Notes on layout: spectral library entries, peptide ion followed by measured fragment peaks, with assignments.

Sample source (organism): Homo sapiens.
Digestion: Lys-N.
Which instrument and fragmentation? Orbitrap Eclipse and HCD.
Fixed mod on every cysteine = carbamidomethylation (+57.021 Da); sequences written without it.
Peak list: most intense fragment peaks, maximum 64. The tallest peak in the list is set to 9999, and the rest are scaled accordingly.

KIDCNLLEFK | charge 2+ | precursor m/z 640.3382
mz=120.081 int=2700 (imm F)
mz=129.090 int=468
mz=129.102 int=9999 (y1-18)
mz=130.086 int=1121 (y1-17)
mz=133.061 int=804
mz=136.075 int=1373
mz=141.101 int=406
mz=147.112 int=2397 (y1)
mz=159.091 int=1180
mz=197.164 int=1421
mz=214.192 int=308 (a2)
mz=242.186 int=629 (b2)
mz=259.108 int=425
mz=261.970 int=378
mz=274.118 int=294
mz=276.065 int=443 (internal-DC)
mz=276.171 int=610 (y2-18)
mz=294.180 int=3847 (y2)
mz=357.215 int=433 (b3)
mz=388.165 int=473 (internal-CNL)
mz=390.107 int=570 (internal-DCN)
mz=405.213 int=1199 (y3-18)
mz=423.224 int=890 (y3)
mz=475.193 int=461
mz=503.190 int=1627 (internal-IDCN)
mz=536.302 int=1193 (y4)
mz=538.760 int=312
mz=571.256 int=424
mz=614.262 int=508 (b5-17)
mz=616.274 int=1075
mz=631.304 int=403
mz=631.826 int=978 (parent-17^2)
mz=676.343 int=322
mz=685.415 int=680
mz=685.743 int=320
mz=686.083 int=352
mz=716.375 int=424 (a6)
mz=727.344 int=539 (b6-17)
mz=728.433 int=321
mz=728.764 int=715
mz=744.375 int=1463 (b6)
mz=745.331 int=685
mz=762.118 int=379
mz=762.449 int=1076
mz=762.780 int=496
mz=771.446 int=925
mz=771.770 int=1335
mz=772.116 int=759
mz=800.148 int=485
mz=809.821 int=293
mz=829.458 int=501 (a7)
mz=840.439 int=475 (b7-17)
mz=857.453 int=1091 (b7)
mz=858.440 int=499
mz=906.444 int=324 (y7-17)
mz=923.463 int=1461 (y7)
mz=958.489 int=397
mz=969.482 int=320 (b8-17)
mz=986.498 int=1848 (b8)
mz=1005.492 int=1219
mz=1021.479 int=316 (y8-17)
mz=1038.488 int=5278 (y8)
mz=1133.556 int=445 (b9)
mz=1151.574 int=2536 (y9)
Posterior probability: 0.99

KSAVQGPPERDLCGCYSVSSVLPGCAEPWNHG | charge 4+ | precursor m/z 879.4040
mz=129.102 int=1344
mz=130.065 int=562
mz=133.043 int=787 (imm C(cam))
mz=136.075 int=1958 (imm Y)
mz=213.098 int=770 (y2)
mz=229.014 int=966
mz=229.044 int=774
mz=280.096 int=946
mz=315.112 int=790 (internal-PGC)
mz=327.138 int=815 (y3)
mz=368.256 int=445
mz=452.221 int=743
mz=452.716 int=611
mz=515.192 int=1152 (internal-PGCAE)
mz=554.224 int=505 (y10-17^2)
mz=562.730 int=5952 (y10^2)
mz=571.307 int=478
mz=610.271 int=5170 (y5)
mz=619.272 int=1302 (y11^2)
mz=629.948 int=1883
mz=635.952 int=593 (b17^3)
mz=636.290 int=1074 (b17^3 isotope)
mz=697.988 int=854 (b19^3)
mz=719.856 int=1142 (b13^2)
mz=721.308 int=829 (y6-18)
mz=739.313 int=604 (y6)
mz=748.372 int=1094 (b14^2)
mz=782.875 int=567
mz=783.381 int=820
mz=798.335 int=467
mz=810.351 int=718 (y7)
mz=811.343 int=557
mz=828.381 int=2383 (b15^2)
mz=870.828 int=500
mz=876.430 int=614
mz=903.431 int=942
mz=909.908 int=2702 (b16^2)
mz=944.425 int=3982 (b17-18^2)
mz=953.427 int=3693 (b17^2)
mz=970.389 int=1053 (y8)
mz=993.961 int=635 (b18-18^2)
mz=1002.961 int=2226 (b18^2)
mz=1027.404 int=1683 (y9)
mz=1028.429 int=506
mz=1031.477 int=508
mz=1037.481 int=973 (b19-18^2)
mz=1046.483 int=900 (b19^2)
mz=1049.414 int=689
mz=1071.989 int=2239
mz=1080.999 int=4362 (b20-18^2)
mz=1081.487 int=3855 (b20-17^2)
mz=1090.003 int=1568 (b20^2)
mz=1107.437 int=937 (y10-17)
mz=1124.454 int=9999 (y10)
mz=1126.023 int=1039
mz=1126.486 int=832
mz=1130.524 int=2347 (b21-18^2)
mz=1139.534 int=2165 (b21^2)
mz=1196.070 int=1411 (b22^2)
mz=1237.547 int=1198 (y11)
mz=1238.534 int=668
mz=1366.478 int=1263
mz=1479.581 int=1232
mz=1693.428 int=471
Posterior probability: 0.99

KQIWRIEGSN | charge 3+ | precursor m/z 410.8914
mz=120.081 int=2130 (b2-18^2)
mz=129.102 int=9999
mz=133.061 int=8725 (y1)
mz=141.102 int=783
mz=156.076 int=1758
mz=159.092 int=891 (imm W)
mz=169.060 int=738
mz=175.118 int=576
mz=185.054 int=763
mz=203.065 int=1012 (y2-17)
mz=205.096 int=589
mz=220.092 int=745 (y2)
mz=222.123 int=698
mz=227.113 int=1567
mz=229.008 int=820
mz=229.035 int=1925
mz=239.151 int=1528 (b2-18)
mz=240.134 int=1570 (b2-17)
mz=291.583 int=622
mz=334.811 int=580
mz=348.203 int=1389 (b5-17^2)
mz=356.716 int=2208 (b5^2)
mz=370.248 int=809 (b3)
mz=377.526 int=683
mz=399.261 int=1143
mz=456.265 int=698
mz=463.781 int=802
mz=477.780 int=1592 (b7^2)
mz=483.779 int=767
mz=484.278 int=782
mz=494.271 int=768
mz=494.788 int=641
mz=497.282 int=1373 (b8-18^2)
mz=497.772 int=1000 (b8-17^2)
mz=506.290 int=1830 (b8^2)
mz=527.296 int=920
mz=531.802 int=727
mz=532.289 int=1250
mz=535.809 int=676
mz=536.311 int=1311
mz=540.800 int=3491 (b9-18^2)
mz=549.806 int=1149 (b9^2)
mz=584.323 int=823
mz=585.313 int=672 (internal-WRIE)
mz=642.330 int=743
mz=698.391 int=1029
mz=711.358 int=1091
mz=712.411 int=677
mz=729.362 int=1483
mz=755.419 int=1296
mz=814.457 int=1205
mz=824.447 int=2158
mz=826.464 int=914
mz=827.453 int=694
mz=842.455 int=1992
mz=844.394 int=663 (y7-17)
mz=883.477 int=984
mz=935.478 int=869
mz=942.519 int=1568
mz=952.495 int=1968
mz=957.490 int=817
mz=970.508 int=1660
mz=1011.562 int=693
mz=1085.532 int=972 (y9-17)
Posterior probability: 0.99